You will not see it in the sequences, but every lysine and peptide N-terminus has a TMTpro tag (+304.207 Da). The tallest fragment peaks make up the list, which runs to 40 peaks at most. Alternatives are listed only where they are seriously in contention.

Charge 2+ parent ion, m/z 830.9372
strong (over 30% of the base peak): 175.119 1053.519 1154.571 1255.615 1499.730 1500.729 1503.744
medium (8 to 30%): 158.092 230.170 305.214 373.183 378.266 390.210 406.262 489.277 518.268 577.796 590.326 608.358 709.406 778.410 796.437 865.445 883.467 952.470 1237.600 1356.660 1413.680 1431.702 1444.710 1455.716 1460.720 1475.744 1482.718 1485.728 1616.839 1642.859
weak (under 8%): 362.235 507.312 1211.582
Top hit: TTTTSSSTTVGSAR [99%]
Chemical formula: C60[13C]7H118N18[15N]2O28; Calculated monoisotopic mass: 1659.8600 Da; Precursor error: -0.1 ppm; Explained intensity: 44%; Backbone bonds with an ion: 10 of 13; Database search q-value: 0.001
Ion assignments:
- y1, 175.119
- y13, 1255.615
- y12, 1154.571
- y11, 1053.519
- b1, 406.262
- y10, 952.470
- whole tag, 305.214
- b4, 709.406
- y9, 865.445
- b6, 883.467
- b3, 608.358
- y8, 778.410
- y5, 489.277
- y4-NH3, 373.183
- y1-NH3, 158.092
- y4, 390.210
- y6, 590.326
- b5, 796.437
- a1, 378.266
- y13-H2O, 1237.600
- b2, 507.312

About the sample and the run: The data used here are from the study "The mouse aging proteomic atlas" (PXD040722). Organism(s): Mus musculus. Recorded for this sample: strain: C57BL/6J; genotype: wild type; mixed in run: ages 6, 15, 24 and 30 months. Proteolytic enzyme: trypsin. Measurements were performed with Orbitrap Fusion Lumos as the instrument.